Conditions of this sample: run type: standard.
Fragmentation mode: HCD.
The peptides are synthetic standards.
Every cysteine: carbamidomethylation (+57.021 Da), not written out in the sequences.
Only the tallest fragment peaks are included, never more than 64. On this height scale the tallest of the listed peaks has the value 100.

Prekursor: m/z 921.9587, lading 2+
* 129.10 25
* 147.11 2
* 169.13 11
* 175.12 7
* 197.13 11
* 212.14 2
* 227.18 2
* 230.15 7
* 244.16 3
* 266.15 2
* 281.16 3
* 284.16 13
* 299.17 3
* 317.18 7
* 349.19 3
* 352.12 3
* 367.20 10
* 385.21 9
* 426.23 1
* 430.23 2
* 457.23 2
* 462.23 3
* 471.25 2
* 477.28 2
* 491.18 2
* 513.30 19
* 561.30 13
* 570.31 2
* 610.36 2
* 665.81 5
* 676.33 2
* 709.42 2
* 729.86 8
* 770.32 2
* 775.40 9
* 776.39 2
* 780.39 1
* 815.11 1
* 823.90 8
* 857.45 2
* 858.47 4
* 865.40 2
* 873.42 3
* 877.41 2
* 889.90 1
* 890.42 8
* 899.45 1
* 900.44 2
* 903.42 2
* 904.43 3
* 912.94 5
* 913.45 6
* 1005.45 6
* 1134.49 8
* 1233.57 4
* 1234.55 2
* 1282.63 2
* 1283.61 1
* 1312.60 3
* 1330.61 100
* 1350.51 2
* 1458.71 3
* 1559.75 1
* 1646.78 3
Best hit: PVSTKPVEDDVDVASER - confident
Formula: C77H127N21O31; Calculated monoisotopic mass: 1841.9007 Da; Matched intensity: 79%; Residues whose order the peaks leave open: A14-E16
Ions assigned:
* 129.10 25 "?"
* 147.11 2 "?"
* 169.13 11 "a2"
* 175.12 7 "y1"
* 197.13 11 "b2"
* 212.14 2 "internal TK-H2O"
* 227.18 2 "?"
* 230.15 7 "internal TK"
* 244.16 3 "?"
* 266.15 2 "b3-H2O"
* 281.16 3 "?"
* 284.16 13 "b3"
* 299.17 3 "internal STK-H2O"
* 317.18 7 "internal STK"
* 349.19 3 "?"
* 352.12 3 "?"
* 367.20 10 "b4-H2O"
* 385.21 9 "b4"
* 426.23 1 "?"
* 430.23 2 "?"
* 457.23 2 "?"
* 462.23 3 "y4"
* 471.25 2 "?"
* 477.28 2 "?"
* 491.18 2 "?"
* 513.30 19 "b5"
* 561.30 13 "y5"
* 570.31 2 "?"
* 610.36 2 "b6"
* 665.81 5 "y12²⁺"
* 676.33 2 "y6"
* 709.42 2 "b7"
* 729.86 8 "y13²⁺"
* 770.32 2 "?"
* 775.40 9 "y7"
* 776.39 2 "?"
* 780.39 1 "y14²⁺"
* 815.11 1 "?"
* 823.90 8 "y15²⁺"
* 857.45 2 "?"
* 858.47 4 "?"
* 865.40 2 "?"
* 873.42 3 "y16²⁺"
* 877.41 2 "?"
* 889.90 1 "?"
* 890.42 8 "y8"
* 899.45 1 "?"
* 900.44 2 "?"
* 903.42 2 "?"
* 904.43 3 "?"
* 912.94 5 "precursor-H2O²⁺"
* 913.45 6 "precursor-NH3²⁺"
* 1005.45 6 "y9"
* 1134.49 8 "y10"
* 1233.57 4 "y11"
* 1234.55 2 "?"
* 1282.63 2 "b12"
* 1283.61 1 "?"
* 1312.60 3 "y12-H2O"
* 1330.61 100 "y12"
* 1350.51 2 "?"
* 1458.71 3 "y13"
* 1559.75 1 "y14"
* 1646.78 3 "y15"